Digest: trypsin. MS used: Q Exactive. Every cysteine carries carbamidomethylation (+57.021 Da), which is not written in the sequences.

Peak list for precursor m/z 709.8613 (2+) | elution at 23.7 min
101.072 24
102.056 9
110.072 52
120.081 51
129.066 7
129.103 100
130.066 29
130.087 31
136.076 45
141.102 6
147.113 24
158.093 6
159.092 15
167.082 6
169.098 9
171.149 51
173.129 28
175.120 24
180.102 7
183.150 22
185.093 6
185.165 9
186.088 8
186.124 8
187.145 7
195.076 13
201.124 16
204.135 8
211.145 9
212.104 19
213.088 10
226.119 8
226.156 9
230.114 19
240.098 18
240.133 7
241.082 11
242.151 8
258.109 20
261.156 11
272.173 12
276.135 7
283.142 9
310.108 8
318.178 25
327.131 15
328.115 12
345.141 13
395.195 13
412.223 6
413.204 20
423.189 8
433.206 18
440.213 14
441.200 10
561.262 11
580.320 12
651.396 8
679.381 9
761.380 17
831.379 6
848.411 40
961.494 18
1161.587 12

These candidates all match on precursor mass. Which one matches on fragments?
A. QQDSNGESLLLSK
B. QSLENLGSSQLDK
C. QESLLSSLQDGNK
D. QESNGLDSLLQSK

C; QESLLSSLQDGNK. Matched b and y ions stand at 1 for A, 2 for B, 10 for C and 3 for D.

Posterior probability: 99%
Marked peaks: 101.072 -> a1; 102.056 -> imm(E); 129.103 -> y1-H2O; 130.087 -> y1-NH3; 147.113 -> y1; 230.114 -> a2; 240.098 -> b2-H2O; 241.082 -> b2-NH3; 258.109 -> b2; 261.156 -> y2; 318.178 -> y3; 327.131 -> b3-H2O; 328.115 -> b3-NH3; 345.141 -> b3; 433.206 -> y4; 440.213 -> b4-H2O; 441.200 -> b4-NH3; 561.262 -> y5; 761.380 -> y7; 831.379 -> y8-NH3; 848.411 -> y8; 961.494 -> y9